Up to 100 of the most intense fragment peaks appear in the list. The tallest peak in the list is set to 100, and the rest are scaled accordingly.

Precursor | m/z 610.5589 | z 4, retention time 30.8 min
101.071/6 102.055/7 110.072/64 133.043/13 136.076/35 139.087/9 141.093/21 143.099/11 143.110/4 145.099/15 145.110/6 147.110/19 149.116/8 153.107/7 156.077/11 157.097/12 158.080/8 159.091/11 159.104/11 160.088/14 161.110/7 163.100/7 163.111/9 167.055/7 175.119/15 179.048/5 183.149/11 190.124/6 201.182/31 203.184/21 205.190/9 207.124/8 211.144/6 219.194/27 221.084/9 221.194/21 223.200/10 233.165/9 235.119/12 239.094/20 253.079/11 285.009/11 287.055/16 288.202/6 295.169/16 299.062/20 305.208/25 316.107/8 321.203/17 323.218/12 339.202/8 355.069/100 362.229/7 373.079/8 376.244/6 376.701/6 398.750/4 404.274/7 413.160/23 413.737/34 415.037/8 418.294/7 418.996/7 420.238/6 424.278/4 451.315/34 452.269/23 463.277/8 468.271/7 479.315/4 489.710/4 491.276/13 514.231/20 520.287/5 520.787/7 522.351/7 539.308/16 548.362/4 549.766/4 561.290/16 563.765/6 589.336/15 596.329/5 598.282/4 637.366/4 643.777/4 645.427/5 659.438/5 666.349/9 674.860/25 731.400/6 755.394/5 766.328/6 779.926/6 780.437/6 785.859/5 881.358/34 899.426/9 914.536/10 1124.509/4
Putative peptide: [+304.2054]-GEC[+57.0215]DDPLQVC[+57.0215]C[+57.0215]RPPK[+304.2054] (confidence 0.99)
PTMs: an iTRAQ 8-plex tag on the N-terminus, carbamidomethylation on C3, carbamidomethylation on C10, carbamidomethylation on C11 and an iTRAQ 8-plex tag on K15
Mass error: +4.1 ppm
Cleavages seen: 10 of 14
Protein: Masquerade-like serine proteinase-like protein 3 (C7M84_010737, A0A3R7Q840)
Position in protein: 235-249
Protein's organism: Penaeus vannamei
Precursor neutral mass: 2438.206 Da
Fragment ions: {"101.071": "Imm-Q", "102.055": "Imm-E", "133.043": "Imm-C(cam)", "323.218": "y3^2+", "362.229": "b1", "451.315": "y1", "463.277": "a2", "491.276": "b2", "520.287": "y10^3+", "548.362": "y2", "561.290": "y6^2+", "645.427": "y3", "666.349": "y8-NH3^2+", "674.860": "y8^2+", "731.400": "y9^2+", "766.328": "b4", "779.926": "y10^2+", "881.358": "b5"}

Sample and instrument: Species sampled: Penaeus vannamei. Digestion protease: trypsin. The data come from Q Exactive HF.